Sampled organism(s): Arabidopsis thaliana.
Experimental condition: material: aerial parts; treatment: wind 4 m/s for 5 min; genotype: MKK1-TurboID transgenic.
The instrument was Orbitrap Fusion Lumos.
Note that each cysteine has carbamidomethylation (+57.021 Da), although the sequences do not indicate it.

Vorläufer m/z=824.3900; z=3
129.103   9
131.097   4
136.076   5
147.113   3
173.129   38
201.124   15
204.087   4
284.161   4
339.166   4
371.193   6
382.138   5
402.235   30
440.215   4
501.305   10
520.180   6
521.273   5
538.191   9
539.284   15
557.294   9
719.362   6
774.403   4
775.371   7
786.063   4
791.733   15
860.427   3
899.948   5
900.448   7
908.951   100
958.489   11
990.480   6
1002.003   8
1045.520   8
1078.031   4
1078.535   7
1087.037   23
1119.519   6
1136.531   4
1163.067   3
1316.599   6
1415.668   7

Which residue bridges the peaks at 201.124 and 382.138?
The difference is 181.014, which corresponds to threonine (T) with phosphorylation, residue mass 181.014.

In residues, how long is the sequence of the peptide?
Number of residues: 24.

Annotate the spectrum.
y1 at 147.113 | y4 at 402.235 | y5 at 501.305 | y8 at 774.403 | y10 at 990.480 | y11 at 1119.519 | y17^2+ at 860.427 | y18^2+ at 908.951 | y19^2+ at 958.489 | y20^2+ at 1002.003 | y21^2+ at 1045.520 | b2 at 201.124 | b3 at 382.138 | y1-18 at 129.103 | y18-18^2+ at 899.948 | y18-17^2+ at 900.448 | y22-98^2+ at 1087.037 | b3-98 at 284.161 | b4-98 at 371.193 | b5-18 at 538.191 | b6-98 at 557.294 | a2 at 173.129 | parent-98^3+ at 791.733

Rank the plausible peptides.
1. TVT[Phospho]SSVPGSLSQKESETGDVPGTK (0.95)

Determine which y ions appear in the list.
y1, y4, y5, y8, y10, y11, y17, y18, y19, y20 and y21.

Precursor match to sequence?
m/z (calc) = 824.3898; error = +0.2 ppm.

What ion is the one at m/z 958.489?
m/z 958.489 is due to y19^2+, that is, the last 19 residues (VPGSLSQKESETGDVPGTK), charge 2+.

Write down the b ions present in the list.
b2 and b3.